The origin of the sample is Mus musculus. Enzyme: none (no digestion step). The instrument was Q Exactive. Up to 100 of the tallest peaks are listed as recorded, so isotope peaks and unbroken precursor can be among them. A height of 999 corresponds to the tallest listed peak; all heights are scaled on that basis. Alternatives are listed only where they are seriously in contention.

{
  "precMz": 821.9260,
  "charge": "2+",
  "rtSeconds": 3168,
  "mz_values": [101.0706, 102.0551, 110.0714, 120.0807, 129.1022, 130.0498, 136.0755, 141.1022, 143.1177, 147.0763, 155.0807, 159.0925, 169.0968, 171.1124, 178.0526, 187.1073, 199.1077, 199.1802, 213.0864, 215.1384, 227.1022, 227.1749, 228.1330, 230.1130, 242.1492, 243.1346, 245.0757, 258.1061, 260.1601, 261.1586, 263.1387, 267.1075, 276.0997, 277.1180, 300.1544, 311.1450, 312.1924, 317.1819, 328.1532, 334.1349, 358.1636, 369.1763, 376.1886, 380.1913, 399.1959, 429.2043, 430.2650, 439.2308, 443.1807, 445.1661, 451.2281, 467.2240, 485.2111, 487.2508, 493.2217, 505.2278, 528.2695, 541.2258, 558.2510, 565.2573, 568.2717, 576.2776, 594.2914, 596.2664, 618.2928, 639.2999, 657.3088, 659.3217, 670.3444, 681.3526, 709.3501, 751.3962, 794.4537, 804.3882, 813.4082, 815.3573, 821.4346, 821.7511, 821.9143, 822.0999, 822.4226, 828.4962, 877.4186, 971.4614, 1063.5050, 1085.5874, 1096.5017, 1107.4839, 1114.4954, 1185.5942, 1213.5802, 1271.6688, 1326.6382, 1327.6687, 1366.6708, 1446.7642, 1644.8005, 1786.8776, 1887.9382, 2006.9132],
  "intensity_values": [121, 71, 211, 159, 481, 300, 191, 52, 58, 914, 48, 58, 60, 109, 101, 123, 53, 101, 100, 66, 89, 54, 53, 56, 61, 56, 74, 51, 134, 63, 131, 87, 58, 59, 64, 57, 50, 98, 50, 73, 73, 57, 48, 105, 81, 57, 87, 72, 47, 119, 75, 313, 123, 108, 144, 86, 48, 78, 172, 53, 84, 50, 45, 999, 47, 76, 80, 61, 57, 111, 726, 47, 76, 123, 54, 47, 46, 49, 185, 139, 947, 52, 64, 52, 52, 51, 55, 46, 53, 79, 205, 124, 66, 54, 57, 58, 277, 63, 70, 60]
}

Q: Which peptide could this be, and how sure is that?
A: SDNQLQEGKNVIGLQ (99%)

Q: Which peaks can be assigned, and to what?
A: 101.0706: imm. Q, 102.0551: imm. E, 130.0498: y1-NH3, 147.0763: y1, 242.1492: y2-H2O, 243.1346: y2-NH3, 260.1601: y2, 300.1544: y3-NH3, 317.1819: y3, 430.2650: y4, 445.1661: b4, 541.2258: b5-NH3, 558.2510: b5, 813.4082: precursor-NH3²⁺, 815.3573: b7, 828.4962: y8, 1085.5874: y10, 1096.5017: b10-H2O, 1213.5802: b11